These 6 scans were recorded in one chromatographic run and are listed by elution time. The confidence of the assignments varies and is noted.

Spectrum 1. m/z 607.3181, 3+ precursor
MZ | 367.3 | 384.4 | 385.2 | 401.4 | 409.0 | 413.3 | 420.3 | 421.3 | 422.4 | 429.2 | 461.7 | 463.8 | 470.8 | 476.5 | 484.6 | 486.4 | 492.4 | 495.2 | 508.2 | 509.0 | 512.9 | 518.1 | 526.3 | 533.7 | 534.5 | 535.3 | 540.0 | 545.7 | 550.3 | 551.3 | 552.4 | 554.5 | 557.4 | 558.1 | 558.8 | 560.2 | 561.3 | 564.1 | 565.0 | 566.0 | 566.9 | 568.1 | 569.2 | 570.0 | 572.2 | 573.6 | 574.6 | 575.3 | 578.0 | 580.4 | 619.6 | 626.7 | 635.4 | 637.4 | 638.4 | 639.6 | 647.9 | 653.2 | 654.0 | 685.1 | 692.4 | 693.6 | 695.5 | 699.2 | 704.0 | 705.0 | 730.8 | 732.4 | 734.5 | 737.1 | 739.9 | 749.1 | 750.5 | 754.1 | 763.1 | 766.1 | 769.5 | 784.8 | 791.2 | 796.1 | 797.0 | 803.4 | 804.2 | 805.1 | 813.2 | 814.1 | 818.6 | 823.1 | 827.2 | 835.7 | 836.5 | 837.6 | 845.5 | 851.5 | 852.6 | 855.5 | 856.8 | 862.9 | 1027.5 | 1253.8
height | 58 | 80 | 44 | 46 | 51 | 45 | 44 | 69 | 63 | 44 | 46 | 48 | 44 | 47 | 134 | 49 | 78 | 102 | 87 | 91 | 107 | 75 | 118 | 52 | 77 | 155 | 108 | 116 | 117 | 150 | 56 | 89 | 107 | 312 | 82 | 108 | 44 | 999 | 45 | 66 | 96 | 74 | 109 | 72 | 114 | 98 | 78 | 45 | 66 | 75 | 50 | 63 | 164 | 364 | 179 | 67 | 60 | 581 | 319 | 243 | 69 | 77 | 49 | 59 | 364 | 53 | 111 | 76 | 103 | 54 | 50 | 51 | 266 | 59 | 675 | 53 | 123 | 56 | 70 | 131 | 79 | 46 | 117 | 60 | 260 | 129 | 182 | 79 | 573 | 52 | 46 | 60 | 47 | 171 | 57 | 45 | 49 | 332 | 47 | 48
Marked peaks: y3 = 421.3, y4 = 550.3, y5 = 637.4, y6 = 750.5, y7 = 851.5, y11 = 1253.8, y14^2 = 769.5, y15^2 = 813.2, b9 = 855.5, b11^2 = 535.3, b16^2 = 823.1, y9^2 or b11-H2O^2 = 526.3, b13^2 or b7-H2O = 635.4, y5 13C = 638.4, y7 13C = 852.6
Putative peptide: GHSGVKSDSLTLSEFVR at M+1 0.99
Bond coverage: 10 of 16

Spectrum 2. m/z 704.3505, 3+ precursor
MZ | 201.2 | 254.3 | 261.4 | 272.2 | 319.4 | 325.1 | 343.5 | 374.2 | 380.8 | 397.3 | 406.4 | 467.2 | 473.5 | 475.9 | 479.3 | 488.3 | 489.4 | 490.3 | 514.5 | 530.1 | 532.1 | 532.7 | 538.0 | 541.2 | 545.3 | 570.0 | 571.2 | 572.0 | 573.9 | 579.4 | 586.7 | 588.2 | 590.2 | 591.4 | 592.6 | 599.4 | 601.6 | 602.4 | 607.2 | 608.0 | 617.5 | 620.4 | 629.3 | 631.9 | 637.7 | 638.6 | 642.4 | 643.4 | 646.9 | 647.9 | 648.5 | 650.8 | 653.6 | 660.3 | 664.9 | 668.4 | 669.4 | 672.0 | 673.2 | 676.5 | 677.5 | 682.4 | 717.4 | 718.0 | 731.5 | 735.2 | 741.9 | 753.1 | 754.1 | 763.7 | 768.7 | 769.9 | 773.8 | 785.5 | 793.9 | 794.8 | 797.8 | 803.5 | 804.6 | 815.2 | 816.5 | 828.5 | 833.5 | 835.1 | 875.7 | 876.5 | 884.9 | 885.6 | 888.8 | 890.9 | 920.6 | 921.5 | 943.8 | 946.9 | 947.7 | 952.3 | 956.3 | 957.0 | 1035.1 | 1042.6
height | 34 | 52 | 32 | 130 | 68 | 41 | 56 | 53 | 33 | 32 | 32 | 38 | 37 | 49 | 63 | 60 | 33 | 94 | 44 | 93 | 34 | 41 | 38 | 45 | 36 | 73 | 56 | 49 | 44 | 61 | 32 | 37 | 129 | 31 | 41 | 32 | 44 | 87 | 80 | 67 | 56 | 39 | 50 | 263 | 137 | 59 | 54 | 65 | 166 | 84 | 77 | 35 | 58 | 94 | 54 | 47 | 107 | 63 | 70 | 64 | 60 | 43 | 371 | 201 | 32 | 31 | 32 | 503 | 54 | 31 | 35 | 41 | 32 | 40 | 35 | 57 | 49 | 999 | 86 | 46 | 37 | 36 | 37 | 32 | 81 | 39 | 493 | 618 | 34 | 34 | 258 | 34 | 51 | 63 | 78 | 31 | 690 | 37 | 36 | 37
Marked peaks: y3 = 490.3, y5 = 717.4, y14^2 = 753.1, y15^2 = 803.5, y16^2 = 884.9, y17^2 = 920.6, y18^2 = 956.3, y18^3 = 637.7, b2 = 201.2, b3 = 272.2, b12^2 = 590.2, y15-H2O^3 = 530.1, y18-H2O^3 = 631.9, b7-H2O = 660.3, y7 or y16-H2O^2 = 875.7
Putative peptide: SLAAYTAAC(cam)QAAGSAVKPW(diox)R 0.65

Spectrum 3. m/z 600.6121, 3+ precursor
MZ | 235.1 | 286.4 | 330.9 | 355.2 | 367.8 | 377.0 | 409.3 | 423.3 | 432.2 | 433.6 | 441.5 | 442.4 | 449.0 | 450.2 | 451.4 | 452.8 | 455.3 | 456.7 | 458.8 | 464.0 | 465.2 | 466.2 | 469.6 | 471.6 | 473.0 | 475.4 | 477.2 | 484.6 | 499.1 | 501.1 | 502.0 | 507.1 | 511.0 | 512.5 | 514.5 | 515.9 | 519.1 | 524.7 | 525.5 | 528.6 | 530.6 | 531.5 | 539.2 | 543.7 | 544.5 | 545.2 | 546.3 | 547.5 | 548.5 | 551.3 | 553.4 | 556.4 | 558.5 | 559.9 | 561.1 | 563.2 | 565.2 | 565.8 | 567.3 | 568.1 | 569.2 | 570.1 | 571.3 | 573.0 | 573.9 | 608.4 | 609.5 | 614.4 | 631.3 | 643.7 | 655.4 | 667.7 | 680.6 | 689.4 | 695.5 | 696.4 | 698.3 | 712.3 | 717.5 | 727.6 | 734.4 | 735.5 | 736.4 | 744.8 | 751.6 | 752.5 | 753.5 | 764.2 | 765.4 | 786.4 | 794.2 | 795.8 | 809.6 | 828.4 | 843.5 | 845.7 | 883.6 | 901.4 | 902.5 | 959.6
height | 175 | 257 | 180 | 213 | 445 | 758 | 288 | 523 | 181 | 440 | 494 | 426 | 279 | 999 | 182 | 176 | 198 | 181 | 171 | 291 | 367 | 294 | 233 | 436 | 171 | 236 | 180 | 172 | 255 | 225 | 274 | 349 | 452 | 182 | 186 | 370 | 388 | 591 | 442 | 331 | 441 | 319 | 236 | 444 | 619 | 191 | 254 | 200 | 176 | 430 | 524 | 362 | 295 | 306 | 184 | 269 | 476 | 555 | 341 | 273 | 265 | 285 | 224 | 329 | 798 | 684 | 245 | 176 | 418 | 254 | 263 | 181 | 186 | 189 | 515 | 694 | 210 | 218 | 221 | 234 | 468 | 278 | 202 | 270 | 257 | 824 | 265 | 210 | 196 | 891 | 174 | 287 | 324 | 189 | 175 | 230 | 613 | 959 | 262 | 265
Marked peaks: y3 = 423.3, y4 = 551.3, y5 = 608.4, y6 = 695.5, y7 = 752.5, y8^2 = 450.2, y13^2 = 764.2, b7 = 786.4, b8 = 901.4, b9^2 = 524.7, b10^2 = 553.4, b13^2 = 689.4, y5 13C = 609.5, y7 13C = 753.5, b8 13C = 902.5
Putative peptide: N(deam)GTVKVWDFGSGQEM(ox)K 0.95
Bond coverage: 8 of 15

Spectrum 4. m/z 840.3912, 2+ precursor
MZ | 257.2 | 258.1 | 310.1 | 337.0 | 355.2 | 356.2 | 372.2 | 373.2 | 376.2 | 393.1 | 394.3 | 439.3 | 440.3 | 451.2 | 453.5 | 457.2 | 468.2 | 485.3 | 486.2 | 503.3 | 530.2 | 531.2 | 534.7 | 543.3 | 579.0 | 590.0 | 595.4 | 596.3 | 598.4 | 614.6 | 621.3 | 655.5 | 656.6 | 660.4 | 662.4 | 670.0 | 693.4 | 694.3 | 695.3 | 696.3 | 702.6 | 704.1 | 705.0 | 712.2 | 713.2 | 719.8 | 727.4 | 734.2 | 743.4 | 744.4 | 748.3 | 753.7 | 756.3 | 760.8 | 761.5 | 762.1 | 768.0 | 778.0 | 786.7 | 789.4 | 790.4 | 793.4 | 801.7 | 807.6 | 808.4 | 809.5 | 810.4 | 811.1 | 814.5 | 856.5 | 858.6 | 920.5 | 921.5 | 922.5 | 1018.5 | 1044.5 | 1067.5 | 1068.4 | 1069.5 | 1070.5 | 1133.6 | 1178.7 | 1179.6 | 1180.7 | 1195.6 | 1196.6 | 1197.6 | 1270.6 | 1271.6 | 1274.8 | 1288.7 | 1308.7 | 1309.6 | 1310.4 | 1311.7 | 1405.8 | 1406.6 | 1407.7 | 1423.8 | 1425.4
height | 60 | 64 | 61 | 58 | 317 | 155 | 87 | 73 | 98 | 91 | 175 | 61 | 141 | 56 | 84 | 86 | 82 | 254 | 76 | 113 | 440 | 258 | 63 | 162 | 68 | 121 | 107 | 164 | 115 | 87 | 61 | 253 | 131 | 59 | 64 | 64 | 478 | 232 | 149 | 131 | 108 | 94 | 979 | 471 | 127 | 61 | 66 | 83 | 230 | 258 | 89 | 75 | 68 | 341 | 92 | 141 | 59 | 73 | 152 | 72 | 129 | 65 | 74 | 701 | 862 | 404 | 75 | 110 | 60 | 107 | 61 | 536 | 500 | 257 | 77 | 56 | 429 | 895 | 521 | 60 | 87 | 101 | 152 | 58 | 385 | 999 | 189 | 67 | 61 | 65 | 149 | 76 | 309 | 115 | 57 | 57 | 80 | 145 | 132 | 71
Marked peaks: y3 = 530.2, y4 = 693.4, y5 = 807.6, y6 = 920.5, y7 = 1067.5, y8 = 1195.6, y8^2 = 598.4, y9 = 1308.7, y10^2 = 712.2, y11^2 = 760.8, b2 = 258.1, b3 = 372.2, b4 = 485.3, y2-NH3 = 376.2, y5-H2O = 789.4, y5-NH3 = 790.4, y8-NH3 = 1178.7, y10-NH3 = 1405.8, b3-NH3 = 355.2, b4-NH3 = 468.2, b5-H2O = 595.4, b5-NH3 = 596.3, b6-NH3 = 743.4, b7-NH3 = 856.5, b9-NH3 = 1133.6, b10-NH3 = 1270.6, a4 = 457.2, b4 13C = 486.2, y4 13C = 694.3, b10-NH3 13C = 1271.6
Putative peptide: C(cam)PNLQFINYHW(diox)R 0.90
Bond coverage: 9 of 11

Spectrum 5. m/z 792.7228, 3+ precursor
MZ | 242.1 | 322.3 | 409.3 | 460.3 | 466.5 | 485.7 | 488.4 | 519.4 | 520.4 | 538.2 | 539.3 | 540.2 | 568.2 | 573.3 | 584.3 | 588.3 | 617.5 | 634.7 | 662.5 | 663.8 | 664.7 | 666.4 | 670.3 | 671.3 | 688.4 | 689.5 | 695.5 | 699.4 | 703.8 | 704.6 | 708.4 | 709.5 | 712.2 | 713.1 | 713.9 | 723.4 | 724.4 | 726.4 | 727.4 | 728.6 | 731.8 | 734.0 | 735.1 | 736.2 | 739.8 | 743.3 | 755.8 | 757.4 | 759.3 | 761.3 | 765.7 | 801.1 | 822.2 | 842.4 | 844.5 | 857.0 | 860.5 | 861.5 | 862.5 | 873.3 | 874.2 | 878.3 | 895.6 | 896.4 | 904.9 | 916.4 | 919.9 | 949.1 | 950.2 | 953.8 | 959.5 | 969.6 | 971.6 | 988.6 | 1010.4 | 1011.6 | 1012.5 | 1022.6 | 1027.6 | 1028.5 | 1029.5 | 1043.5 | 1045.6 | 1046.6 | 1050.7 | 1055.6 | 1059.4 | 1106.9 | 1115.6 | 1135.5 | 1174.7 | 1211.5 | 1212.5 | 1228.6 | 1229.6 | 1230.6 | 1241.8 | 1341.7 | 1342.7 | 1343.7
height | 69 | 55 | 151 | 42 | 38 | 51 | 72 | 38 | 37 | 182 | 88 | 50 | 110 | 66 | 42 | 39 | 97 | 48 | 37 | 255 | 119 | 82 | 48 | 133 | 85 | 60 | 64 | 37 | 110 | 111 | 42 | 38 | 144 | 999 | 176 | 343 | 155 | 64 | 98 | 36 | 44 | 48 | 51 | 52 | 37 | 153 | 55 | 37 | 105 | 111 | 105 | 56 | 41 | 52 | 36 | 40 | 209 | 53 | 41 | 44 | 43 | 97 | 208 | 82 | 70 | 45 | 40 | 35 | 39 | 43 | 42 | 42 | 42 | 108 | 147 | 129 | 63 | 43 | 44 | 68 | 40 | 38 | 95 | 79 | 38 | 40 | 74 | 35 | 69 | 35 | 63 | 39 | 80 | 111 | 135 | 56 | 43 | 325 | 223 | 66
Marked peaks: y4 = 488.4, y5 = 617.5, y8 = 860.5, y9 = 988.6, y17^2 = 904.9, b5 = 568.2, b14^2 = 759.3, b21^2 = 1115.6, y8-H2O = 842.4, y8 13C = 861.5
Putative peptide: VLAHFPP(ox)GDSYGMQGSVEEVLK 0.55; alternatively VLAHFPPGDSYGM(ox)QGSVEEVLK 0.15
Localization is not certain.

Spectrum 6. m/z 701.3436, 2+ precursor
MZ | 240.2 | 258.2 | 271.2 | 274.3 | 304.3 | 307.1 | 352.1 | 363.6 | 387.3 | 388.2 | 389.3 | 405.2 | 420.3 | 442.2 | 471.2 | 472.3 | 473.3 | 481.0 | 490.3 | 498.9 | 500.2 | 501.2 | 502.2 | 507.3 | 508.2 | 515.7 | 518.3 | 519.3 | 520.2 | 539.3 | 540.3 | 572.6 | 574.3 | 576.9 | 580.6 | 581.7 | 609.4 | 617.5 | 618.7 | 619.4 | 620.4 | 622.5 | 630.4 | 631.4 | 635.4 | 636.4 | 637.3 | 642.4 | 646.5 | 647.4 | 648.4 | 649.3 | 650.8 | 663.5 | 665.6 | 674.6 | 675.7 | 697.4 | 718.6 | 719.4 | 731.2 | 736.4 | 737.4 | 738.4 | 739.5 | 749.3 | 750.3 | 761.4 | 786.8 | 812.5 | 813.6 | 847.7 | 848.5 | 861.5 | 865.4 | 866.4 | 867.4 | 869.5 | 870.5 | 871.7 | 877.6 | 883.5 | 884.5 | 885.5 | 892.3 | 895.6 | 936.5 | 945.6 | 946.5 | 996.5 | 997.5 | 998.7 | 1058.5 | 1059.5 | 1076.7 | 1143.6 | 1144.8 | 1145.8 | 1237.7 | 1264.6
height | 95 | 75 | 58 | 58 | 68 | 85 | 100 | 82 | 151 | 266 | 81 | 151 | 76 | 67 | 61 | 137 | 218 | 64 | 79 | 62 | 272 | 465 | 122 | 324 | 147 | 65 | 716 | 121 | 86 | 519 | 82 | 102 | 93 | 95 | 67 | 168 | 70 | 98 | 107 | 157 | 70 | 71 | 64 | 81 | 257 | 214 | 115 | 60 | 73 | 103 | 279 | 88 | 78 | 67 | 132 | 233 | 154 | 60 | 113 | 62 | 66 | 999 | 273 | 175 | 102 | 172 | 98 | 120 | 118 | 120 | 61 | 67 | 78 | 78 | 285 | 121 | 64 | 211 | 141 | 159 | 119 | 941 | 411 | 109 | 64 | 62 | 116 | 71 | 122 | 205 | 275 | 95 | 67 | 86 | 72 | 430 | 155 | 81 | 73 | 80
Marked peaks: y2 = 307.1, y3 = 420.3, y4 = 507.3, y5 = 635.4, y6 = 736.4, y7 = 883.5, y7^2 = 442.2, y8 = 996.5, y8^2 = 498.9, y9 = 1143.6, b2 = 258.2, b3 = 405.2, b4 = 518.3, y7-H2O = 865.4, b2-H2O = 240.2, b3-H2O = 387.3, b3-NH3 = 388.2, b4-NH3 = 501.2, b5-H2O = 647.4, b5-NH3 = 648.4, b6-NH3 = 749.3, b3-NH3 13C = 389.3, b4-NH3 13C = 502.2, y4 13C = 508.2, b4 13C = 519.3, b5-NH3 13C = 649.3, y6 13C = 737.4, b6-NH3 13C = 750.3, y7 13C = 884.5
Putative peptide: QEFLFTQSLC(cam)K at M+1 0.90
Bond coverage: 8 of 10

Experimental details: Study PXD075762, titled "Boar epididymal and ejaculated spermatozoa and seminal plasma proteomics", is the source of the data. The sample comes from Sus scrofa domesticus. Sample details: strain: Pietrain; material: ejaculated spermatozoa; health: mature fertile; fraction: gel band 3; extract: SDS extraction, SDS-PAGE in-gel tryptic digest. The peptides result from digestion with trypsin. Note that the data were acquired on LTQ Orbitrap Velos with CID fragmentation. Fragment tolerance: 0.5 m/z.